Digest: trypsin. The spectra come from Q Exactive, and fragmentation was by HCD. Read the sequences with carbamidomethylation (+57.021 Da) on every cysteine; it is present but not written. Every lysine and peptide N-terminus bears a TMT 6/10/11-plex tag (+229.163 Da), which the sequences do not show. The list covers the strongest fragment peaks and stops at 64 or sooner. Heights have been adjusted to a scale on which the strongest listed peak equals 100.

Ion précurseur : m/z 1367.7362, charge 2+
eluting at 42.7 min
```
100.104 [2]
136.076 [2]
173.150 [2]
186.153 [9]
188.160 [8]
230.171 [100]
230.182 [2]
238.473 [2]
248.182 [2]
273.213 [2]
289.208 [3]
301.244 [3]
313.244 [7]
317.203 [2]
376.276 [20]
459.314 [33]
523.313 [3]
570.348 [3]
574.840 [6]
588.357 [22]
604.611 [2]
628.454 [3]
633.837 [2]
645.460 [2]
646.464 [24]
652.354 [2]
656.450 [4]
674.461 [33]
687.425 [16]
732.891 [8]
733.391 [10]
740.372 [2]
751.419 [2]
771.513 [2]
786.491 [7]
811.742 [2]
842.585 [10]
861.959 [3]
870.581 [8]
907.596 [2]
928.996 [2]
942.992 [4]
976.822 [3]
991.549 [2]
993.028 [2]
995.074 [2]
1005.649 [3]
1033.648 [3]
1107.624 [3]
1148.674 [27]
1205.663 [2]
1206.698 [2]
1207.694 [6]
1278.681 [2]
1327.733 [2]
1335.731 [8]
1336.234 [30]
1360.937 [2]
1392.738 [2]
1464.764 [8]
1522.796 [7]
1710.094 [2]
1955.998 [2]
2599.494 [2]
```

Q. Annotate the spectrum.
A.
* 376.276 = y1 +K
* 523.313 = y2 +M[+15.9949]
* 652.354 = y3 +E
* 751.419 = y4 +V
* 317.203 = b1 +S
* 674.461 = b2 +K
* 771.513 = b3 +P
* 870.581 = b4 +V
* 1033.648 = b5 +Y
* 1148.674 = b6 +D
* 1464.764 = b10
* 732.891 = b10^2+
* 942.992 = b14^2+
* 459.314 = y2-CH4SO
* 588.357 = y3-CH4SO
* 687.425 = y4-CH4SO
* 786.491 = y5-CH4SO
* 1107.624 = y8-CH4SO
* 1206.698 = y9-CH4SO
* 1522.796 = y13-CH4SO
* 656.450 = b2-H2O
* 289.208 = a1
* 646.464 = a2
* 842.585 = a4
* 1005.649 = a5
* 1335.731 = precursor-CH4SO^2+
* 136.076 = immonium Y
* 230.171 = tag ion
* 733.391 = b10^2+ 13C

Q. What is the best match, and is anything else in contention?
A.
#1 SKPVYDGGSDVTGYVVEM[+15.9949]K, probability 0.99

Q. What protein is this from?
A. Titin (Ttn, A2ASS6), residues 28977 to 28995.